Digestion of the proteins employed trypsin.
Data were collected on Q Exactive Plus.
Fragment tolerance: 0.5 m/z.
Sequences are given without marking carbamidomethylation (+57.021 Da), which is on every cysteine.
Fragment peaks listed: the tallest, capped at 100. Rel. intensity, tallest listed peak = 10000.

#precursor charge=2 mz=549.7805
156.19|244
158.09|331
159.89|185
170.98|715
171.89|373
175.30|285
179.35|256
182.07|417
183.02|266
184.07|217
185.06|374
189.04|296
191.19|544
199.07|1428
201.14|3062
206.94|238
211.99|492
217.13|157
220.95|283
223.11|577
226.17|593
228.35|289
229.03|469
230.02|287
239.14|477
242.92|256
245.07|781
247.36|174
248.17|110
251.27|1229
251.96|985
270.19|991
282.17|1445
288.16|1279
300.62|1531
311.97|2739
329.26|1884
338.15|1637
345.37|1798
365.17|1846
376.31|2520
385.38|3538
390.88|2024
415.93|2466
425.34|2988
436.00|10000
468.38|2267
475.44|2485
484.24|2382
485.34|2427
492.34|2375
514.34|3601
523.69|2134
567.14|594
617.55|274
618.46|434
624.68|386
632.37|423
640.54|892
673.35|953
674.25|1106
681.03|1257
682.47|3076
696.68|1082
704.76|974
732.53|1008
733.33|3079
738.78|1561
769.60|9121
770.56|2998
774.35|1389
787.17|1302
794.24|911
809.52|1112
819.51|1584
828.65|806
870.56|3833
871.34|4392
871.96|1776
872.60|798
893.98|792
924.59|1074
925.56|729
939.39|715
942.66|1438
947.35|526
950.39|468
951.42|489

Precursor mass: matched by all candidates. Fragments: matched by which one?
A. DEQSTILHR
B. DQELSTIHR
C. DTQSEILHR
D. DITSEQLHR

Choice D, DITSEQLHR.

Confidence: high, 99%
Ions assigned: 436.00 (y7++), 769.60 (y6), 870.56 (y7), 385.38 (y6++), 682.47 (y5), 201.14 (a2), 770.56 (y6 M+1), 425.34 (y3), 492.34 (y8++), 674.25 (b6), 924.59 (b8), 925.56 (b8 M+1), 158.09 (y1-NH3), 175.30 (y1)